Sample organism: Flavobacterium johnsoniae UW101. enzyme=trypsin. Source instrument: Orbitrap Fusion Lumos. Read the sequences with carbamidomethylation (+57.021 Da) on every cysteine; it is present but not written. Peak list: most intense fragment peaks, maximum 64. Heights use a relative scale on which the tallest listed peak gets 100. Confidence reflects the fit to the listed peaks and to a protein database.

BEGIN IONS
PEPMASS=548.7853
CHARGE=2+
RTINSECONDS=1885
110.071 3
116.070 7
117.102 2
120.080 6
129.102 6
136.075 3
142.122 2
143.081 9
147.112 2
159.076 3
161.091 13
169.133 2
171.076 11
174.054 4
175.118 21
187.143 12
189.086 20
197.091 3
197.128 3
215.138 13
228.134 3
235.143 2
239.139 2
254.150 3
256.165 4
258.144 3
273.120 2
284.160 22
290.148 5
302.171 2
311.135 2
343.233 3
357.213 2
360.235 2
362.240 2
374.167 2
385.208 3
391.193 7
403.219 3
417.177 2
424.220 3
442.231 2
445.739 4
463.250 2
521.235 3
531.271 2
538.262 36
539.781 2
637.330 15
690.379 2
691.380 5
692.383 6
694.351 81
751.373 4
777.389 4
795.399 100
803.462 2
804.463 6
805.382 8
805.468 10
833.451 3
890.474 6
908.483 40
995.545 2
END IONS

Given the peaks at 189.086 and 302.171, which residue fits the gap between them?
Gap: 113.085 | Match: leucine or isoleucine (L/I) | Residue mass: 113.084

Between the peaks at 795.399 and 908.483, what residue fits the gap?
The spacing comes out at 113.084. That corresponds to leucine or isoleucine (L/I), residue mass 113.084.

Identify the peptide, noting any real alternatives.
STLTGVFTDR
Match probability: 99%

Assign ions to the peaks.
795.399 y7, 694.351 y6, 908.483 y8, 538.262 y4, 284.160 b3-H2O, 175.118 y1, 189.086 b2, 637.330 y5, 161.091 a2, 215.138 internal-TL, 187.143 internal-TL-CO, 171.076 b2-H2O, 391.193 y3, 120.080 immonium F, 890.474 y8-H2O, 290.148 y2, 777.389 y7-H2O, 445.739 y8-H2O²⁺, 403.219 b4, 258.144 internal-TGV, 197.128 internal-TL-H2O, 385.208 b4-H2O, 159.076 internal-TG, 521.235 y4-NH3, 442.231 b5-H2O, 374.167 y3-NH3, 539.781 precursor-H2O²⁺, 273.120 y2-NH3, 302.171 b3

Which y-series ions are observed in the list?
y1, y2, y3, y4, y5, y6, y7 and y8.